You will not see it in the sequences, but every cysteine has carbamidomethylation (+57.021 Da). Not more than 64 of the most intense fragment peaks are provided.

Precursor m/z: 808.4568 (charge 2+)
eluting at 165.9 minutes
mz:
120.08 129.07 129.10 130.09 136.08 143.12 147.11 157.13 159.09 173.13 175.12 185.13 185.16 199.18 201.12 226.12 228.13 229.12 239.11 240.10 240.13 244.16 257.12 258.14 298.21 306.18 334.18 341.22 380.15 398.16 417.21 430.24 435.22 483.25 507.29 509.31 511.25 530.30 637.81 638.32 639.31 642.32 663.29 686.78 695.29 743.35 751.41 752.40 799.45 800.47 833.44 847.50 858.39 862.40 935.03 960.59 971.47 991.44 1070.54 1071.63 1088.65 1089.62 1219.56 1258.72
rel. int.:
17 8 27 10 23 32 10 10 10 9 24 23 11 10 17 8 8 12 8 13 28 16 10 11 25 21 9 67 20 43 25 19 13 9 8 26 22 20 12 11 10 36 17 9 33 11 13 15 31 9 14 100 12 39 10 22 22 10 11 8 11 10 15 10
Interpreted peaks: 147.11: y1, 244.16: y2, 341.22: y3, 509.31: y5, 847.50: y8, 960.59: y9, 1088.65: y10, 257.12: b2, 129.10: y1-H2O, 130.09: y1-NH3, 1071.63: y10-NH3, 239.11: b2-H2O, 240.10: b2-NH3, 398.16: b4-NH3, 511.25: b5-NH3, 638.32: b6-H2O, 639.31: b6-NH3, 751.41: b7-H2O, 752.40: b7-NH3, 799.45: prec-H2O^2+, 507.29: int PQLPA
Best hit: QQTGLQIPQLPAPPK (99%)
Formula: C73H122N20O21
Calculated monoisotopic mass: 1614.9093 Da
Error: -6.4 ppm
Intensity explained: 41%
Cleavages seen: 8 of 14
From protein: MICOS complex subunit MIC13 (MICOS13, Q5XKP0)
Residues: 61-75

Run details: Species: Homo sapiens. Sample details: material: glioblastoma cell line cells. Precursors were fragmented using HCD.